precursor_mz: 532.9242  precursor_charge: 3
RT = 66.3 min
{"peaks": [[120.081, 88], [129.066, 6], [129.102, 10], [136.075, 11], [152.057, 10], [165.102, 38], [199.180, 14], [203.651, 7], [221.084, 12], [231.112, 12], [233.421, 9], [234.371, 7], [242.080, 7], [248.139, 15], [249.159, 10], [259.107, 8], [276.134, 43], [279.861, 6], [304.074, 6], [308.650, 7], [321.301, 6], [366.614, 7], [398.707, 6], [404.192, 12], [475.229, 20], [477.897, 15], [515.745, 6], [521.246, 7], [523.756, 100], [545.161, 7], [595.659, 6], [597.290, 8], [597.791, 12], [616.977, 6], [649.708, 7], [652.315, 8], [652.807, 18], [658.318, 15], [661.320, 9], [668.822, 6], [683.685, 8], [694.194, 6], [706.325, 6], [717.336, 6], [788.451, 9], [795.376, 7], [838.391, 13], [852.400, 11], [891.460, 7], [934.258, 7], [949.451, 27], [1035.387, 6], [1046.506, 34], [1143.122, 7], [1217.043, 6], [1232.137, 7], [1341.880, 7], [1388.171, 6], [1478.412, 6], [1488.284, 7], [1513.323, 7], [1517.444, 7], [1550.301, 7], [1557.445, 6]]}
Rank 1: FQQFPPGHFYNSK
ID confidence: near certain, 99%
Not ruled out: n/a
Mods: none
Calculated monoisotopic mass: 1595.7521 Da
Precursor mass error: -0.8 ppm
Share of listed intensity explained: 54%
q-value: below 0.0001
Protein's organism: Chlamydomonas reinhardtii
Labelled peaks: 523.756 is y9²⁺; 120.081 is immonium F; 276.134 is b2; 1046.506 is y9; 949.451 is y8; 475.229 is y8²⁺; 652.807 is y11-NH3²⁺; 248.139 is a2; 658.318 is y5; 404.192 is b3; 136.075 is immonium Y; 852.400 is y7; 129.102 is y1-H2O; 661.320 is y11²⁺; 597.290 is y10²⁺; 652.315 is y11-H2O²⁺; 259.107 is b2-NH3; 795.376 is y6

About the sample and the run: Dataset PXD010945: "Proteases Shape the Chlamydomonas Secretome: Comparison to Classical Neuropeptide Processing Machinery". The sample material stems from Chlamydomonas reinhardtii. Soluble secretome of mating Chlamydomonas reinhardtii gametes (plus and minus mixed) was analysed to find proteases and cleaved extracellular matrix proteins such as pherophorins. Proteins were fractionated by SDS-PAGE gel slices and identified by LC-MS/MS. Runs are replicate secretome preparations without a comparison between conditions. Conditions of this sample: material: soluble secretome of mating gametes; extract: SDS-PAGE gel slice, tryptic digest. Proteolysis was carried out with trypsin. Acquisition instrument: Orbitrap Fusion.